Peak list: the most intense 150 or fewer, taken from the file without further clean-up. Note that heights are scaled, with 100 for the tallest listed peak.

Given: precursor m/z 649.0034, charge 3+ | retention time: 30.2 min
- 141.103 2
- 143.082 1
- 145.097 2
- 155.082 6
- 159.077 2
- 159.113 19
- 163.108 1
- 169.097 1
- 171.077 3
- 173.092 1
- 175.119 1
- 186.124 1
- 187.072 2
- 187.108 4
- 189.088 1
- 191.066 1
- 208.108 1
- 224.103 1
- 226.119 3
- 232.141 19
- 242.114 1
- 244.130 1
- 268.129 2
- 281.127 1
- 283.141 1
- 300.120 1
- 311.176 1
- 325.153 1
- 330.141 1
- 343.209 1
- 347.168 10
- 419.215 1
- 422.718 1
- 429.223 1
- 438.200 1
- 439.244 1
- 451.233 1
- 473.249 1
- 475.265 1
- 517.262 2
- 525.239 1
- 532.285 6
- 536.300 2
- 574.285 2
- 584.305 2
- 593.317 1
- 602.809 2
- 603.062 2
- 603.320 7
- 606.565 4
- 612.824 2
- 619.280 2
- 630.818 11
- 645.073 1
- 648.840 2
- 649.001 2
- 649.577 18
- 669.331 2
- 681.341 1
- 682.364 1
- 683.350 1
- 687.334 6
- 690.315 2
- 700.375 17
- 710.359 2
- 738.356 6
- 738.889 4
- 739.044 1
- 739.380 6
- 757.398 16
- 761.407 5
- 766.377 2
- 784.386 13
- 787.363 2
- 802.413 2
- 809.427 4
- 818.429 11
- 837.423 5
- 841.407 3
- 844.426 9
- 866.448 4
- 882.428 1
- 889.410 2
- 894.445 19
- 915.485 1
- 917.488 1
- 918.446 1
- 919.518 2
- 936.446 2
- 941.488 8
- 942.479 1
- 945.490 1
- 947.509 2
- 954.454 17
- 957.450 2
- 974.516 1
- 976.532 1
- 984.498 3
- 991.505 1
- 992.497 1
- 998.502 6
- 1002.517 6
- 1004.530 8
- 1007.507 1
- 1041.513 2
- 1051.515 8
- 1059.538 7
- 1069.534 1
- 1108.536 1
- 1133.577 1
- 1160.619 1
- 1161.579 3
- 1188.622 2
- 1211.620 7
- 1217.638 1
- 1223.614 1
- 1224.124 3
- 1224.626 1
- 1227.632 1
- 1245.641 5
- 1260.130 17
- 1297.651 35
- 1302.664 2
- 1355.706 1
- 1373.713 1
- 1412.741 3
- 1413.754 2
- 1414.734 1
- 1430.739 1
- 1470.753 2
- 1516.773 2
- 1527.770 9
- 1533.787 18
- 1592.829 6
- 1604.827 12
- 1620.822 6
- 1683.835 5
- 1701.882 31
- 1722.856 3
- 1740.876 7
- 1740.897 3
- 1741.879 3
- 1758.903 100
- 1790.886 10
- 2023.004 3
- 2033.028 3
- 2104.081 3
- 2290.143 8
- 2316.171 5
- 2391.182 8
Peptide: SVGPAGPRGPAGPSGPAGKDGR, probability 0.99
Chemical formula: C81H133N29O27; Precursor mass error: -2.2 ppm; Source protein: Collagen alpha-2(I) chain (COL1A2, P08123); Order not shown by the fragments: S1-V2, P7-R8, G9-P10
Peak assignments: [(1758.903, "y20"), (1701.882, "y19"), (159.113, "a2"), (232.141, "y2"), (1533.787, "y17"), (700.375, "y7"), (757.398, "y8"), (1604.827, "y18"), (347.168, "y3"), (844.426, "y9"), (1004.530, "b12"), (941.488, "y10"), (603.320, "y6"), (532.285, "y5"), (739.380, "y8-H2O"), (155.082, "internal-GP"), (998.502, "y11"), (761.407, "b9-H2O"), (1245.641, "b15"), (738.889, "y16++"), (187.108, "b2"), (226.119, "b3-H2O"), (1740.897, "y20-H2O"), (947.509, "b11"), (1516.773, "y17-NH3"), (1470.753, "b18"), (919.518, "a11"), (536.300, "internal-PAGPRG"), (1188.622, "b14"), (242.114, "internal-GPS"), (244.130, "b3"), (169.097, "b2-H2O"), (475.265, "y4"), (175.119, "y1"), (1223.614, "y14"), (283.141, "internal-GPAG"), (1217.638, "a15"), (683.350, "y7-NH3"), (186.124, "internal-GK"), (976.532, "a12"), (682.364, "y7-H2O"), (422.718, "y9++"), (1160.619, "a14"), (224.103, "internal-GPS-H2O"), (330.141, "y3-NH3"), (1069.534, "y12"), (1227.632, "b15-H2O"), (451.233, "b6-H2O"), (1224.626, "y14 13C")]

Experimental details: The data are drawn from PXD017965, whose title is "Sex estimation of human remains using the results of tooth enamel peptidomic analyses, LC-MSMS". Sample organism: Homo sapiens. Experimental condition: material: tooth enamel (archaeological remains). No protease step here; the peptides were measured undigested. Instrument: Q Exactive.